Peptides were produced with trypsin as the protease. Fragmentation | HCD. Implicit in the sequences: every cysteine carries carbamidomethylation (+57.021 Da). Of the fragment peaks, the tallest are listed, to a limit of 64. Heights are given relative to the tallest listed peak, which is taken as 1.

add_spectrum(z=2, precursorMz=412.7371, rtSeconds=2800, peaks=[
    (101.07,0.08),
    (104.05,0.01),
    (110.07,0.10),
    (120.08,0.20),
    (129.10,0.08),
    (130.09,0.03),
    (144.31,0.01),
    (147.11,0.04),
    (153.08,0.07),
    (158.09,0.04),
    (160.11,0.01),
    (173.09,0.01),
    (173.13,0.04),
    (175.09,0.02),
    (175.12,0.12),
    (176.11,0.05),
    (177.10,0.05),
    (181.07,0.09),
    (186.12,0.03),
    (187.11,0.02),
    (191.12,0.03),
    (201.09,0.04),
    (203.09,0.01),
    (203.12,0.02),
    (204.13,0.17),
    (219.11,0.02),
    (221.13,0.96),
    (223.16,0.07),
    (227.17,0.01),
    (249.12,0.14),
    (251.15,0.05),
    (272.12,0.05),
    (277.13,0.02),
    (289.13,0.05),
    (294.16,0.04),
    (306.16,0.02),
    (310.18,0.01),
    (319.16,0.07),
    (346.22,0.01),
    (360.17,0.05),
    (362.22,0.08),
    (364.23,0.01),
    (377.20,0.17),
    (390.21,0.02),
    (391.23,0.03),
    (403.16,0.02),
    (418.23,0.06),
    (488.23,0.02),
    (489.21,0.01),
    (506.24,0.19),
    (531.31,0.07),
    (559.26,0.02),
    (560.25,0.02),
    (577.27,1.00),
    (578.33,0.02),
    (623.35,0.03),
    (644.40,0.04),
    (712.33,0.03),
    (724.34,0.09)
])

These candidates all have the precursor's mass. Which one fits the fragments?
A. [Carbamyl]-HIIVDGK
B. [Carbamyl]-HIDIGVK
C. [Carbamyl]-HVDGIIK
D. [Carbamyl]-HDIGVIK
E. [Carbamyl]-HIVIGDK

Option: A; peptide: [Carbamyl]-HIIVDGK.

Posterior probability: 0.90
Peak identities:
Imm-H 110.07
y1-H2O 129.10
y1-NH3 130.09
y1 147.11
a1 153.08
b1 181.07
y2-H2O 186.12
y2-NH3 187.11
y2 204.13
b2 294.16
y3 319.16
y4 418.23
y5 531.31
y6 644.40